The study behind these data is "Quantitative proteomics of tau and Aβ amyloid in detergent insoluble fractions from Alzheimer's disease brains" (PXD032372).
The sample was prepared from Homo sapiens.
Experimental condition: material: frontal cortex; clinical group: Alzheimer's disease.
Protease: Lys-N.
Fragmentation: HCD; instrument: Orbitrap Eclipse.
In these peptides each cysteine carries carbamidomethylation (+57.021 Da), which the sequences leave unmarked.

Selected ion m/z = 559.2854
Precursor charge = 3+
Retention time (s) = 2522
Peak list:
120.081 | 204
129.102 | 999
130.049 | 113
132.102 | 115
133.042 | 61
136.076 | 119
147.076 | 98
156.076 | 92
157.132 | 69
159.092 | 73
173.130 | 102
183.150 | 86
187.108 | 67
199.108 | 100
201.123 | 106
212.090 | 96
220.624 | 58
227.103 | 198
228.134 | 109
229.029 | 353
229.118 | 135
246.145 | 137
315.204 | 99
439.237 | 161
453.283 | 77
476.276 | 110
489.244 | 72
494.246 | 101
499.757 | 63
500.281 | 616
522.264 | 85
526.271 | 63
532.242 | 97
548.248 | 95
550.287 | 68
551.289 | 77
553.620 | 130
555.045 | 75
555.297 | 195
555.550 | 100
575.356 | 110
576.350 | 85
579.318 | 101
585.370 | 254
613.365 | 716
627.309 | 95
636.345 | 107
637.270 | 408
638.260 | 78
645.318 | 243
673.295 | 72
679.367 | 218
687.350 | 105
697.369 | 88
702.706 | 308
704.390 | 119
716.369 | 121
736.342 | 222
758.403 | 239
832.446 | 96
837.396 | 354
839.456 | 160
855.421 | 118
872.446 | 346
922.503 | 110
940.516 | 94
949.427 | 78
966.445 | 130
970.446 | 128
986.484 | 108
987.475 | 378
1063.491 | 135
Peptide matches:
1. RITEIPETVSRQCS (0.90)
Modifications: only the fixed ones | Chemical formula: C68H118N22O25S | Calculated monoisotopic mass: 1674.8359 Da | Precursor mass error: -0.9 ppm | Intensity explained: 32% | Protein: Metabotropic glycine receptor (GPR158, Q5T848) | Location: 757-770 | Precursor neutral mass: 1674.834 Da | Order not fixed by the main ion series: R1-E4, S10-S14
Annotation: 133.042 Imm-C(cam), 500.281 b(4), 532.242 y(9)++, 553.620 prec-NH3+++, 555.297 b(10)-NH3++, 585.370 a(5), 613.365 b(5), 637.270 y(5), 697.369 b(12)-NH3++, 736.342 y(6), 837.396 y(7), 839.456 b(7), 922.503 b(8)-H2O, 940.516 b(8), 966.445 y(8), 1063.491 y(9)